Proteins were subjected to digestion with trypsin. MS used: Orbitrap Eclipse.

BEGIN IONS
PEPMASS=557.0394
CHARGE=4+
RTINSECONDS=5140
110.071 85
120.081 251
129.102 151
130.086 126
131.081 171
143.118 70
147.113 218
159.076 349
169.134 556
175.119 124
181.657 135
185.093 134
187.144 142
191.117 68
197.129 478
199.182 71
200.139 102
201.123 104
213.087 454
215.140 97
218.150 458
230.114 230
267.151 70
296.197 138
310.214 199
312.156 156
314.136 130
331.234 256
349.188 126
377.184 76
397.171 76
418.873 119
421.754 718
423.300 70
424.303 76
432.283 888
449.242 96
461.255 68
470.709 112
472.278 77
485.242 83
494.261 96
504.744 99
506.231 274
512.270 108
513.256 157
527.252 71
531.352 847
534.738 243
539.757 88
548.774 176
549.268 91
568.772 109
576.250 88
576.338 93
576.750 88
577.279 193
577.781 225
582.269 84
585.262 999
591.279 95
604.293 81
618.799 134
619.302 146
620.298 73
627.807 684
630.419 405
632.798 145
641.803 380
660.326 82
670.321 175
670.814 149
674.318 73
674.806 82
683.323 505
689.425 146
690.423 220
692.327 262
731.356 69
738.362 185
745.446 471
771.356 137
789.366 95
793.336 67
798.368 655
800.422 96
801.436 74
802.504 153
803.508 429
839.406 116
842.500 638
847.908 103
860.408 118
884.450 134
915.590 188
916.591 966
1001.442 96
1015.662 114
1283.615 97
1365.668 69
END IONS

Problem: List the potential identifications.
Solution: TGAFFAHQHDGITPDVVTLAK (prob. 99%)

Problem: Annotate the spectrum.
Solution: 147.113 [y1]; 218.150 [y2]; 331.234 [y3]; 432.283 [y4]; 531.352 [y5]; 630.419 [y6]; 745.446 [y7]; 842.500 [y8]; 421.754 [y8++]; 472.278 [y9++]; 159.076 [b2]; 230.114 [b3]; 377.184 [b4]; 860.408 [b8]; 585.262 [b11++]; 641.803 [b12++]; 692.327 [b13++]; 798.368 [b15++]; 847.908 [b16++]; 129.102 [y1-H2O]; 130.086 [y1-NH3]; 200.139 [y2-H2O]; 201.123 [y2-NH3]; 577.279 [b6-H2O]; 576.250 [b11-H2O++]; 576.750 [b11-NH3++]; 632.798 [b12-H2O++]; 683.323 [b13-H2O++]; 789.366 [b15-H2O++]; 131.081 [a2]; 349.188 [a4]; 185.093 [internal-PD-CO]; 187.144 [internal-IT-CO]; 197.129 [internal-IT-H2O]; 213.087 [internal-PD]; 215.140 [internal-IT]; 312.156 [internal-PDV]; 314.136 [internal-TPD]; 512.270 [internal-PDVVT]; 110.071 [imm. H]; 120.081 [imm. F]

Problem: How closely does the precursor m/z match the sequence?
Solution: The deviation from the calculated m/z of 557.0392 is +0.4 ppm.